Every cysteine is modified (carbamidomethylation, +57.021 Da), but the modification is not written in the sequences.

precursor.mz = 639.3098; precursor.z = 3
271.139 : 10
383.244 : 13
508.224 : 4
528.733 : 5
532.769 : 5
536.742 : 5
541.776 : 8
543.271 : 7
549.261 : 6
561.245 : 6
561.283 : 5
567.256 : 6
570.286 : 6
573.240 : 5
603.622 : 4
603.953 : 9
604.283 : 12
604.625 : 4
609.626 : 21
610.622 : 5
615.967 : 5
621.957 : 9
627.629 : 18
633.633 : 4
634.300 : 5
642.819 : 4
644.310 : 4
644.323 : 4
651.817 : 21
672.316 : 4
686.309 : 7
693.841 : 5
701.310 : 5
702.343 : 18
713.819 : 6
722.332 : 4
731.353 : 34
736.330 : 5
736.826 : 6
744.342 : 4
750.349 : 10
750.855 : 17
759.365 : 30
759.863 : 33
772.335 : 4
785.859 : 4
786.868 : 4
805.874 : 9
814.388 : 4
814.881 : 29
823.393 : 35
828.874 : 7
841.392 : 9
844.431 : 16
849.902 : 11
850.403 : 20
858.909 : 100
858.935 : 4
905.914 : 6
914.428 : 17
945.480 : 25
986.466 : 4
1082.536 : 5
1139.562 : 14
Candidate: AQAQNTYGHTISTCHVK, very high, 99%
Modifications: only the fixed ones
Molecular formula: C80H126N26O27S
Explained intensity: 70%
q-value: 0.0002
Measured neutral mass: 1914.908 Da
Order not fixed by the main ion series: A1-Q2, H15-K17
Matched peaks:
383.244,y3
543.271,y4
644.323,y5
731.353,y6
844.431,y7
945.480,y8
1082.536,y9
541.776,y9^2+
1139.562,y10
570.286,y10^2+
651.817,y11^2+
702.343,y12^2+
759.365,y13^2+
823.393,y14^2+
549.261,y14^3+
858.909,y15^2+
271.139,b3
536.742,b10^2+
532.769,y9-H2O^2+
561.283,y10-H2O^2+
642.819,y11-H2O^2+
750.349,y13-H2O^2+
750.855,y13-NH3^2+
814.388,y14-H2O^2+
814.881,y14-NH3^2+
849.902,y15-H2O^2+
850.403,y15-NH3^2+
914.428,y16-NH3^2+
633.633,prec-NH3^3+
759.863,y13^2+ isotope

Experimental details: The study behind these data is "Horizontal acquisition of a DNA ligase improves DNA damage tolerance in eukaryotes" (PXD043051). The sample material stems from Adineta vaga. Experimental condition: material: whole animal soluble protein extract. The peptides come from proteins digested with trypsin. For these measurements the instrument was timsTOF Pro.